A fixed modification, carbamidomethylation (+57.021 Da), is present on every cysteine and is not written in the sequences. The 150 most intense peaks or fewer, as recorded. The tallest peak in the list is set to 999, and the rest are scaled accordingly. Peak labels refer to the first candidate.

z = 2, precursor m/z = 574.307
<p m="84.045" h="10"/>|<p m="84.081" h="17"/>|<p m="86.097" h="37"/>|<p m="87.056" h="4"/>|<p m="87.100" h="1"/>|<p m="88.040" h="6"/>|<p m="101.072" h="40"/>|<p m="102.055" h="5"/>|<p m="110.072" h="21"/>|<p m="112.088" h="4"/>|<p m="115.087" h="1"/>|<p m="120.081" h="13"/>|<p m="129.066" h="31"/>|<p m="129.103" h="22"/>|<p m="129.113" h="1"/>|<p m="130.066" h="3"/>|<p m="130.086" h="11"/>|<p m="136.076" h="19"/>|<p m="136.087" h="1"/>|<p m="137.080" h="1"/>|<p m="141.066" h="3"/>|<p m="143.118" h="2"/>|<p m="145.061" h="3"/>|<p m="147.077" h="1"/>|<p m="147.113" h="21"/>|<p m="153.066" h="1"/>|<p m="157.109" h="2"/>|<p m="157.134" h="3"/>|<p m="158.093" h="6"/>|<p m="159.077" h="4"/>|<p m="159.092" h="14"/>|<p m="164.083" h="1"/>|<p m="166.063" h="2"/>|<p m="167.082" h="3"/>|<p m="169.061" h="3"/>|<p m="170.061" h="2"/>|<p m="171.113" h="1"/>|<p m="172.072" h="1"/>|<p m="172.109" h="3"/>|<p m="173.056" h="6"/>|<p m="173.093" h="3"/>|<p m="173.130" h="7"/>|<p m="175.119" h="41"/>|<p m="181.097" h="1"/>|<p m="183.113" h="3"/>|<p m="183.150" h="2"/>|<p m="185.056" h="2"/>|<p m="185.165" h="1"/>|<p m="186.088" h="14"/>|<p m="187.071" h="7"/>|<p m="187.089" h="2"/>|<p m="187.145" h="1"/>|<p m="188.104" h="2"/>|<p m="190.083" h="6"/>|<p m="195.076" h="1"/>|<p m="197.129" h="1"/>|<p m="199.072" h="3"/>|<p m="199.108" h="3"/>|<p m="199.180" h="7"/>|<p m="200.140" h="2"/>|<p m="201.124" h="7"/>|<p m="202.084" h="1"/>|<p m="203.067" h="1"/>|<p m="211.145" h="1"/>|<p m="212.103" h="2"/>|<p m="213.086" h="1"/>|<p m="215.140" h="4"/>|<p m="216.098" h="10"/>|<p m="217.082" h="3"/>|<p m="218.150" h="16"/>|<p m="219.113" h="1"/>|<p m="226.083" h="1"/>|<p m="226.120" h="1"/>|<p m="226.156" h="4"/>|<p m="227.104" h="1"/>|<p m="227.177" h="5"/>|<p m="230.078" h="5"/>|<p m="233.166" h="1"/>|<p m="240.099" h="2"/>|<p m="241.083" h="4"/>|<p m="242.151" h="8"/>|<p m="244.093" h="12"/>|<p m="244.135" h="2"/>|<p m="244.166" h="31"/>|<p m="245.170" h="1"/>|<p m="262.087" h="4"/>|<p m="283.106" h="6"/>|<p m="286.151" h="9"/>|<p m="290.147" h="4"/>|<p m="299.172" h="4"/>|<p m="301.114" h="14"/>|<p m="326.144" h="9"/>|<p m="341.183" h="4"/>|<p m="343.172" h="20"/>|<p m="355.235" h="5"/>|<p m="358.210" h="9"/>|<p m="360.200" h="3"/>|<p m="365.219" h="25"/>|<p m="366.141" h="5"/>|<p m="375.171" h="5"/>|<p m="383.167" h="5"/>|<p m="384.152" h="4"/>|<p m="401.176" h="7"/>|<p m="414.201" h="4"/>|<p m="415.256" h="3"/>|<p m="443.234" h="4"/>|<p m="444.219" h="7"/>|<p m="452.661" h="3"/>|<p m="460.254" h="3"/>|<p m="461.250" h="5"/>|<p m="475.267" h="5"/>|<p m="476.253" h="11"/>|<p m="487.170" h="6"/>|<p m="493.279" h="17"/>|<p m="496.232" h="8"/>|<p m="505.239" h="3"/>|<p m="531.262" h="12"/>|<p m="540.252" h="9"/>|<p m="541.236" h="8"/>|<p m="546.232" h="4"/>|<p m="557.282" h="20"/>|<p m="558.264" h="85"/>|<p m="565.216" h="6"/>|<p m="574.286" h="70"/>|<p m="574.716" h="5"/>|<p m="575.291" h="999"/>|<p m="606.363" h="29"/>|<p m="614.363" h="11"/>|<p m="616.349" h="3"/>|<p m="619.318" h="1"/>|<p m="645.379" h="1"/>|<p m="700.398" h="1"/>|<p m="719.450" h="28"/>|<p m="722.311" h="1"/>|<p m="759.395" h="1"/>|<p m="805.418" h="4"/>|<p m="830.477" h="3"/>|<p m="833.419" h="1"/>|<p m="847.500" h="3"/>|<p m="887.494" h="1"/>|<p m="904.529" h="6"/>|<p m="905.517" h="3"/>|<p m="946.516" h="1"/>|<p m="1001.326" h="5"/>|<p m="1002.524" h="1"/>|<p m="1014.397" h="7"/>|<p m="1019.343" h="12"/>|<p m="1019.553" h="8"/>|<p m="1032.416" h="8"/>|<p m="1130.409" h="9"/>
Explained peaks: y1 (147.113), y2 (218.150), y3 (365.219), y4 (493.279), y5 (606.363), y6 (719.450), y7 (847.500), y8 (904.529), y9 (1019.553), b2 (129.066), b3 (244.093), b4 (301.114), y1-H2O (129.103), y1-NH3 (130.086), y2-H2O (200.140), y2-NH3 (201.124), y4-H2O (475.267), y4-NH3 (476.253), y7-NH3 (830.477), y8-NH3 (887.494), y9-NH3 (1002.524), b3-H2O (226.083), b4-H2O (283.106), a2 (101.072), a3 (216.098), internal GQL (299.172), internal QLL (355.235), internal DGQL (414.201), internal LQFA (460.254), imm Q-NH3 (84.045), imm K-NH3 (84.081), imm L/I (86.097), imm D (88.040), imm F (120.081), imm L/I M+1 (87.100)
Proposed peptide: GADGQLLQFAK (confident)
PTMs: none | Explained intensity: 20% | Backbone bonds with an ion: 9 of 10 | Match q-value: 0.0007 | Taxon: Sordaria macrospora | Order not fixed by the main ion series: G1-A2

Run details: The sample analysed here came from Sordaria macrospora. Conditions of this sample: material: mycelium; medium: Sordaria Westergaard's medium with 50 nM biotin and 40 mg/L arginine; time: 4 days growth; treatment: biotin boost 10 µM, 30 min; extract: biotin affinity purification (Strep-Tactin). The peptides come from proteins digested with trypsin. The instrument was Q Exactive HF. The peak lists were processed by MaxQuant, which moves fragments of known charge to their 1+ m/z.